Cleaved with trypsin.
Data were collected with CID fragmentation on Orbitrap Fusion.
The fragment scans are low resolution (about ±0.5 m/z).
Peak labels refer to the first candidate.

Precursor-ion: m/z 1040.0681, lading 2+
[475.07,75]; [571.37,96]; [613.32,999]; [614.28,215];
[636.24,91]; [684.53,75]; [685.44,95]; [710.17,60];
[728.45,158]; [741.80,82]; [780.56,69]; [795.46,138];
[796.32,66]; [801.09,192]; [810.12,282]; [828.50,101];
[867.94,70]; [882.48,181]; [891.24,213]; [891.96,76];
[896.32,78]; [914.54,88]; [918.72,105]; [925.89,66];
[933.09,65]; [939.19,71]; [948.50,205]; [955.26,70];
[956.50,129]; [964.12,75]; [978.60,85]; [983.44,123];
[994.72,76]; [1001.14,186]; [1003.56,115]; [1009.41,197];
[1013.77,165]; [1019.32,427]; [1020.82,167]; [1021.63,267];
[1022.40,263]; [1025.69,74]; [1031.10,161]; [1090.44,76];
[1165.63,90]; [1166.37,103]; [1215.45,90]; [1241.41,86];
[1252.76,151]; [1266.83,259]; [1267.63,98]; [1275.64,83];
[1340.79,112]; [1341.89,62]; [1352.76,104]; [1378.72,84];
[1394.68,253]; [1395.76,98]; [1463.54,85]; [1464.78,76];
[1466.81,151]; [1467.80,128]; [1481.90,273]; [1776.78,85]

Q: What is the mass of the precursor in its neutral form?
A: 2078.122 Da; that is (m/z − 1.00728) times 2.

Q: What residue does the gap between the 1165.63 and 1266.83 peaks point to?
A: Taking the difference yields 101.20, in agreement with threonine (T), residue mass 101.05.

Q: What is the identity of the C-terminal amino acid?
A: Arginine (R).

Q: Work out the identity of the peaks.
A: 613.32 is y4, 728.45 is y5 +D, 1165.63 is y9, 1266.83 is y10 +T, 1394.68 is y11 +Q, 1481.90 is y12 +S, 810.12 is y13^2 +H, 685.44 is b6, 914.54 is b8 +QT, 1252.76 is b11 +KPL, 1466.81 is b13 +VD, 939.19 is y15-18^2, 795.46 is b7-18, 896.32 is b8-18, 1025.69 is b9-17, 1031.10 is parent-18^2, 614.28 is y4 13C, 1267.63 is y10 13C, 1395.76 is y11 13C, 1467.80 is b13 13C

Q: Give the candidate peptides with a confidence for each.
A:
1. LALYHSQTKPLVDFYQR | 99%

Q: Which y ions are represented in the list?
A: y4, y5, y9, y10, y11, y12 and y13.

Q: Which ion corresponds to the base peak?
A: The annotation at m/z 613.32 is y4, which stands for the last 4 residues (FYQR), charge 1+.

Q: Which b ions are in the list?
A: b6, b8, b11 and b13.

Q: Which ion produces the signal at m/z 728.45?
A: m/z 728.45 is labelled y5, which refers to the last 5 residues (DFYQR), charge 1+.